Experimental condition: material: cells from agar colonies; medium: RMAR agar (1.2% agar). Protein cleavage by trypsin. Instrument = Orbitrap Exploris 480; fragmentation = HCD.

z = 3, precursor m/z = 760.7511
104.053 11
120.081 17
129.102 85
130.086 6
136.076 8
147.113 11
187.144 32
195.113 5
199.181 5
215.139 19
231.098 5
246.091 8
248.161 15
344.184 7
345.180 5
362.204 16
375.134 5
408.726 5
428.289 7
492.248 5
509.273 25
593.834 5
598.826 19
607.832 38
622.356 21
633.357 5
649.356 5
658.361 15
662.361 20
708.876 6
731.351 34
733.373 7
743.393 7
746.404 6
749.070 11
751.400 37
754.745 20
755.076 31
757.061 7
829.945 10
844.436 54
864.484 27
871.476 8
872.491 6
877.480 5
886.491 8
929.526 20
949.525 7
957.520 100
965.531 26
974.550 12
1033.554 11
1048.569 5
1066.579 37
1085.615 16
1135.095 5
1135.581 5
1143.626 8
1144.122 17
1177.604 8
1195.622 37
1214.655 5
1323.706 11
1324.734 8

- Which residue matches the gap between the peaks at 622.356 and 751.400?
  The spacing of 129.044 matches glutamate (E), whose residue mass is 129.043.

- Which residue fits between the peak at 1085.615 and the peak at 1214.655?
  A residue mass of 129.043, that of glutamate (E), matches the observed gap of 129.040.

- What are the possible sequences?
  {"TLMGRGDIIKETTLEIFNTK": "99%"}

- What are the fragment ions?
  104.053: immonium M; 120.081: immonium F; 129.102: y1-H2O; 130.086: y1-NH3; 147.113: y1; 187.144: a2; 215.139: b2; 231.098: internal-ET; 248.161: y2; 344.184: internal-TLE; 345.180: y3-NH3; 362.204: y3; 492.248: y4-NH3; 509.273: y4; 598.826: b11-H2O++; 607.832: b11++; 622.356: y5; 649.356: b12-H2O++; 658.361: b12++; 662.361: y11++; 708.876: b13++; 731.351: b7; 751.400: y6; 754.745: p-H2O+++; 755.076: p-NH3+++; 829.945: b15++; 844.436: b8; 864.484: y7; 877.480: b16-H2O++; 886.491: b16++; 929.526: a9; 957.520: b9; 965.531: y8; 1033.554: y18++; 1048.569: y9-H2O; 1066.579: y9; 1085.615: b10; 1177.604: y10-H2O; 1195.622: y10; 1214.655: b11; 1323.706: y11

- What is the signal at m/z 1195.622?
  Assignment for m/z 1195.622: y10, i.e. the last 10 residues (ETTLEIFNTK), charge 1+.

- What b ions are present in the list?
  b2, b7, b8, b9, b10, b11, b12, b13, b15 and b16.

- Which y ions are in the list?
  y1, y2, y3, y4, y5, y6, y7, y8, y9, y10, y11 and y18.

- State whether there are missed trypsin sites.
  Cleavage was missed after R5 and K10, for a total of 2.